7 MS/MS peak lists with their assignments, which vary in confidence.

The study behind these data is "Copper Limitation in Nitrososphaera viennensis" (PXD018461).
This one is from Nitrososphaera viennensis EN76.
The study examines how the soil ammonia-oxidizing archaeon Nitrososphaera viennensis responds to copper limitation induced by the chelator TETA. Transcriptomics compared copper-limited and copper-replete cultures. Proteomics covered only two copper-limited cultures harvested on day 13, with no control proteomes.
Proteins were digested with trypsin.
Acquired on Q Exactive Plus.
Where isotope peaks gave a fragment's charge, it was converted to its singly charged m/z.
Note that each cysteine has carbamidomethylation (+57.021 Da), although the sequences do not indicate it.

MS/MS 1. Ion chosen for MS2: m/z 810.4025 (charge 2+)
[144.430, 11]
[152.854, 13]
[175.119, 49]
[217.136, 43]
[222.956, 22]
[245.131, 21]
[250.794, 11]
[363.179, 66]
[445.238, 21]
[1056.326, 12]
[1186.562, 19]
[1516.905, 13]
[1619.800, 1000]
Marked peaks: 175.119 is y1; 217.136 is a2; 245.131 is b2; 363.179 is y3; 445.238 is y7 2+; 1186.562 is y11-NH3; 1619.800 is prec
Candidate peptides:
1) MIATAGADRLQEGMR [strong]
PTMs: none; Mass error: -0.9 ppm; Bond coverage: 4 of 14; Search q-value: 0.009; Residues whose order the peaks leave open: M1-I2, A3-D8, R9-E12, G13-M14

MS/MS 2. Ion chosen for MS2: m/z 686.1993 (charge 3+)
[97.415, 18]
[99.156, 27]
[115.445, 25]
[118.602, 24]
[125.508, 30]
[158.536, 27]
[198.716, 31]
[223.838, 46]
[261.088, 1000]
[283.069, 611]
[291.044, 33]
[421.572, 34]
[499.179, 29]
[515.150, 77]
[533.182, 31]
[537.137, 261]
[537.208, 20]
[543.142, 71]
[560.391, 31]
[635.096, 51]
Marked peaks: no assignments
Candidate peptides: no reliable match

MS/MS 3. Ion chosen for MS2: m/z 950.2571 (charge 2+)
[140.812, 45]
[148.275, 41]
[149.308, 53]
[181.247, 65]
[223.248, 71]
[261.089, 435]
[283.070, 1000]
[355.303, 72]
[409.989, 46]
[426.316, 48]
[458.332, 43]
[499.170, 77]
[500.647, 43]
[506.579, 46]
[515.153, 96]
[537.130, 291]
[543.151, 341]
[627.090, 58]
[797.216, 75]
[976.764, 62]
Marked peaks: no assignments
Candidate peptides: unassigned

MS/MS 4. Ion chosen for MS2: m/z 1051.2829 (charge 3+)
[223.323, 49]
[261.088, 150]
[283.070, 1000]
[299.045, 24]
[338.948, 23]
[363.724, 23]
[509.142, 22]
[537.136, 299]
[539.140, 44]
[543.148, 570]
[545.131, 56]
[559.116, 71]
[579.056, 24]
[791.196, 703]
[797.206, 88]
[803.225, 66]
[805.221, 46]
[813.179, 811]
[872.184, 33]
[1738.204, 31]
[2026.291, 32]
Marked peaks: no assignments
Candidate peptides: no reliable match

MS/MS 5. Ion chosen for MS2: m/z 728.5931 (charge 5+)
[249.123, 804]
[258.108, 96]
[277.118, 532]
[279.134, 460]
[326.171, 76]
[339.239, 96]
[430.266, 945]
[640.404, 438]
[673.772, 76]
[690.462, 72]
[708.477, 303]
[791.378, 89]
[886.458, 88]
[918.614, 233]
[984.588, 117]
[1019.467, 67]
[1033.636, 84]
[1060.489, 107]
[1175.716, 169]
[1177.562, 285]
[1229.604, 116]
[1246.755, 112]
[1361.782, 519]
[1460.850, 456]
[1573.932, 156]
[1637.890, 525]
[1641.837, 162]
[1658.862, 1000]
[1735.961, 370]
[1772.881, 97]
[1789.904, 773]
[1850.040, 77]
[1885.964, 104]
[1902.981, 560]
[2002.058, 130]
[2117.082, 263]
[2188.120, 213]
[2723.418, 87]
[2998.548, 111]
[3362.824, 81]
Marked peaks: no assignments
Candidate peptides: unknown

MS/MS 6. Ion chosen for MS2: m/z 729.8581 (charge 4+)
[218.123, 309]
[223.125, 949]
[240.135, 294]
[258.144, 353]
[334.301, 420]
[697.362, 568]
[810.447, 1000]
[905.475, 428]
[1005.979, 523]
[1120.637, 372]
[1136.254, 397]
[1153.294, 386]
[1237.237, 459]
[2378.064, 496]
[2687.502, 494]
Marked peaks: 240.135 is internal-PAA; 258.144 is y2-H2O; 697.362 is b6; 810.447 is b7
Candidate peptides:
1) QSLRPDIPAAEFEGMIHDLEDIYEK [weak]

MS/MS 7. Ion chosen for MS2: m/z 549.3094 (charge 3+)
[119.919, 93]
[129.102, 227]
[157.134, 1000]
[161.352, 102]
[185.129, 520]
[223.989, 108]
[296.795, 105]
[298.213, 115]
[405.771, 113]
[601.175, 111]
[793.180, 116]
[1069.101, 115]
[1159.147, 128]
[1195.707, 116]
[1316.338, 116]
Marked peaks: 129.102 is y1-H2O; 157.134 is a2; 185.129 is b2; 298.213 is b3
Candidate peptides:
1) ALLALSTEARSEKEK [weak]